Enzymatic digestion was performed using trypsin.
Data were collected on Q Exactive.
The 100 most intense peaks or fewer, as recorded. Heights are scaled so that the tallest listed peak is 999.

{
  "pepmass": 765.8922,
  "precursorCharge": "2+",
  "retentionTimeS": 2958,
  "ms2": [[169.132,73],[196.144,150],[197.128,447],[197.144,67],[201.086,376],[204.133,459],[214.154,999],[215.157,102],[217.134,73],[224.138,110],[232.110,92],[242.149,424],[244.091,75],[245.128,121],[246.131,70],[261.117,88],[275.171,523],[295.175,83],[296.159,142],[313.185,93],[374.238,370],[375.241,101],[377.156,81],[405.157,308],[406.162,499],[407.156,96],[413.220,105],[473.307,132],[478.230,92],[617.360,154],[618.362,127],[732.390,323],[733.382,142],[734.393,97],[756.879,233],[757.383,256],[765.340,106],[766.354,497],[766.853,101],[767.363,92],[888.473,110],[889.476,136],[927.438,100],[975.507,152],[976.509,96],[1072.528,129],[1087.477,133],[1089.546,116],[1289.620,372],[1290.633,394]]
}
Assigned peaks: 204.133 y2 +GK | 275.171 y3 +A | 374.238 y4 +V | 473.307 y5 +V | 617.360 y7 +GS | 732.390 y8 +D | 888.473 y10 +GV | 975.507 y11 +S | 1089.546 y12 +N | 1289.620 y14 +AE | 242.149 b2 +QI | 313.185 b3 +A | 1072.528 y12-NH3 | 224.138 b2-H2O | 295.175 b3-H2O | 296.159 b3-NH3 | 214.154 a2 | 756.879 precursor-H2O++ | 757.383 precursor-NH3++ | 201.086 int(AE) | 244.091 int(EN) | 215.157 a2 isotope | 375.241 y4 isotope | 618.362 y7 isotope | 976.509 y11 isotope | 1290.633 y14 isotope
Likeliest peptide: QIAENSGVDGSVVAGK - near certain, 99%
Modifications: none; Formula: C63H107N19O25; Precursor error: +0.8 ppm; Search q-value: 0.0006; Neutral mass: 1529.770 Da; Order not shown by the fragments: Q1-I2, G7-V8, G10-S11, G15-K16